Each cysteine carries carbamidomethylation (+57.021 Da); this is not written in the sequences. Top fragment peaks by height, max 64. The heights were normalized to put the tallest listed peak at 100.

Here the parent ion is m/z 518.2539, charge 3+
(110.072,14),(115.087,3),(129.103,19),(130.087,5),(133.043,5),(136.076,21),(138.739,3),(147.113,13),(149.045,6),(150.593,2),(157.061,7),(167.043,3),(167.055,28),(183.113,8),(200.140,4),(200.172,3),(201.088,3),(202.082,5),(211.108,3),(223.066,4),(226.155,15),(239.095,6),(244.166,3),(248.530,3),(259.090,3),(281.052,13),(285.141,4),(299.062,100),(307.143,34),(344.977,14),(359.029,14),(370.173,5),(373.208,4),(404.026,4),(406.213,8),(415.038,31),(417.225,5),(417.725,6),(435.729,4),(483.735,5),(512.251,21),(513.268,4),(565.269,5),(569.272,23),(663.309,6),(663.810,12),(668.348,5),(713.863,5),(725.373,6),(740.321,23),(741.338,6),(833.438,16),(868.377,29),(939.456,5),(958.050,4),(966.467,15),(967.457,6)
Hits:
1) QVEREDAGVYVCK, secure, 99%
Mods: only the fixed ones; Formula: C65H105N19O23S; Theoretical neutral mass: 1551.7351 Da; Intensity explained: 43%; Bond coverage: 8 of 12; Neutral mass: 1551.740 Da; Order not fixed by the main ion series: Q1-V2, E3-R4, E5-A7
Matched peaks:
307.143,y2
868.377,b8-NH3
569.272,y4
740.321,b6-NH3
512.251,p-H2O 3+
136.076,Y immonium
129.103,y1-H2O
966.467,b9-H2O
147.113,y1
406.213,y3
725.373,y6
663.309,y11 2+
967.457,b9-NH3
130.087,y1-NH3
133.043,C(cam) immonium
483.735,b9-H2O 2+
668.348,y5
370.173,b6-H2O 2+
565.269,b10-H2O 2+
513.268,b4
200.140,a2
285.141,y4 2+
211.108,b2-NH3

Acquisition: The sample was obtained from Homo sapiens. Recorded for this sample: strain: U2OS; extract: His10-SUMO-2 conjugate purification (denaturing). The digest was prepared with trypsin. How were the ions fragmented? By HCD.